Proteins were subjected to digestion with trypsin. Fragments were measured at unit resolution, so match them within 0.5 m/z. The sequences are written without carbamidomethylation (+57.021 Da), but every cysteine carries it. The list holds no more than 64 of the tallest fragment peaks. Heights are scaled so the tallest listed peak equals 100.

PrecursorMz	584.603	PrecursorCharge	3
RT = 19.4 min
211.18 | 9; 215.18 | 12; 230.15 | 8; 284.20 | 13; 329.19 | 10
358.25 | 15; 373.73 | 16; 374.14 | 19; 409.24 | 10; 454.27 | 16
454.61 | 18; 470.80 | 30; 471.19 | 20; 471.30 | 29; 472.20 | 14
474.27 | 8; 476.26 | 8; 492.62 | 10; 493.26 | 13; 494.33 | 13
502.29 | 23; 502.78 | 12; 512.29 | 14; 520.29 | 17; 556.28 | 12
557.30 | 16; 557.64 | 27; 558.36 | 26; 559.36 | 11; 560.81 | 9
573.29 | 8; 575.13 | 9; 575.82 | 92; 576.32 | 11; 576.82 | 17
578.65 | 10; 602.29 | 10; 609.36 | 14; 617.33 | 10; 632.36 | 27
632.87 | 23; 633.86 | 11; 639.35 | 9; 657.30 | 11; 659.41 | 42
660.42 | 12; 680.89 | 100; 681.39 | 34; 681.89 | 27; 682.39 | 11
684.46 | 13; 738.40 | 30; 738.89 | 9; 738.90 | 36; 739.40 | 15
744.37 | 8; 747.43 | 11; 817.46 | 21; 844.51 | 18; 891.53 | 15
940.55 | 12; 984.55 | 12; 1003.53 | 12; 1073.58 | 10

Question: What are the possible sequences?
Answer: EM[Oxidation]DPIFGEAHDFLSK (99%)

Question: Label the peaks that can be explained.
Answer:
  680.89 y12^2
  575.82 y10^2
  738.40 y13^2
  632.36 y11^2
  502.29 y9^2
  817.46 y7
  471.19 b4-H2O
  609.36 y5
  494.33 y4
  1003.53 y9
  602.29 b5
  409.24 y7^2
  476.26 y4-H2O

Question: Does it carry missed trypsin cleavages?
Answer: No.